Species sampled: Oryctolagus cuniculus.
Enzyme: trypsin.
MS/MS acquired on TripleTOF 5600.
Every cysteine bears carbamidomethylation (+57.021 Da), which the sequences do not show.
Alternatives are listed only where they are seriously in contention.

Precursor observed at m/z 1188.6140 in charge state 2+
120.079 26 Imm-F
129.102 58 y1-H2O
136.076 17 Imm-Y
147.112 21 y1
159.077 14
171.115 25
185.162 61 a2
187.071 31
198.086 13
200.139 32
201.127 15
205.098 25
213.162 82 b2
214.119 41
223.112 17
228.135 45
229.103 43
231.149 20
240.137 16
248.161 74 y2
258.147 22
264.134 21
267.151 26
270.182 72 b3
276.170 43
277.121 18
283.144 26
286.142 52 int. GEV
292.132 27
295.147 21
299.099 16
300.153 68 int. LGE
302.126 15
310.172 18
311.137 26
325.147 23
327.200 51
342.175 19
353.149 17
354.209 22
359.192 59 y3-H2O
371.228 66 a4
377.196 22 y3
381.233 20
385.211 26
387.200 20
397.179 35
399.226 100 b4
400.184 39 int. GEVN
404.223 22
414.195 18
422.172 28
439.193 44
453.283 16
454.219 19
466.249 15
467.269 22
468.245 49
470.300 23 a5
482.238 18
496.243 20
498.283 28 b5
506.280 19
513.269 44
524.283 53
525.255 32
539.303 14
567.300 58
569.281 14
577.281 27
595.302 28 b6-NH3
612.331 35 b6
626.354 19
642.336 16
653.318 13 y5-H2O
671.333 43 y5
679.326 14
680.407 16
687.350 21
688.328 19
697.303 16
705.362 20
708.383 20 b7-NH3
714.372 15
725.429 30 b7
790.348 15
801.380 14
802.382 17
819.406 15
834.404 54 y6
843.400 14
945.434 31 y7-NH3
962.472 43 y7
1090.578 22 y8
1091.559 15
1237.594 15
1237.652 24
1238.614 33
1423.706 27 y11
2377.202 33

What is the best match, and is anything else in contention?
VLGEVNINNSVFKQYFFETK
Posterior probability: 0.99